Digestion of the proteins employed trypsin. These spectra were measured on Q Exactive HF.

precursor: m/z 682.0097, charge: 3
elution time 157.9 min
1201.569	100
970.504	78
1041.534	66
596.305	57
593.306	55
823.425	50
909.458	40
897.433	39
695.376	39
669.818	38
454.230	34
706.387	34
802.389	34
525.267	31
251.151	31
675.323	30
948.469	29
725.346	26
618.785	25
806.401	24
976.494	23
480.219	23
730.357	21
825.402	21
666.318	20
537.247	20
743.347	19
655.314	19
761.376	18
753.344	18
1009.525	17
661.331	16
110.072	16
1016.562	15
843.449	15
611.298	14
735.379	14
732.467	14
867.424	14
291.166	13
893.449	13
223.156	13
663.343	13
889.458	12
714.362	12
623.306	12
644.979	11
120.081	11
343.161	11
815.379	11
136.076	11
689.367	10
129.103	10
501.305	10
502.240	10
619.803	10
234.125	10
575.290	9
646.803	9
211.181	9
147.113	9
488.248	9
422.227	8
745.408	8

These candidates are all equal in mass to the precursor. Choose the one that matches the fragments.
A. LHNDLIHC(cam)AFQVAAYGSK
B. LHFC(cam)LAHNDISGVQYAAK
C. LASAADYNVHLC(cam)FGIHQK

A, i.e. LHNDLIHC(cam)AFQVAAYGSK. For the b and y ions, the match counts are 21 for A, 5 for B and 1 for C.

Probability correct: 99%
Ion assignments: 110.072: imm(H) | 120.081: imm(F) | 129.103: y1-H2O | 136.076: imm(Y) | 147.113: y1 | 223.156: a2 | 251.151: b2 | 291.166: y3 | 343.161: int(NDL) | 422.227: b7++ | 454.230: y4 | 480.219: b4 | 502.240: b8++ | 525.267: y5 | 575.290: b5-H2O | 593.306: b5 | 596.305: y6 | 611.298: b10++ | 666.318: b11-H2O++ | 669.818: y12++ | 675.323: b11++ | 689.367: b6-NH3 | 695.376: y7 | 706.387: b6 | 806.401: y8-NH3 | 823.425: y8 | 843.449: b7 | 897.433: y16++ | 970.504: y9 | 1041.534: y10 | 1201.569: y11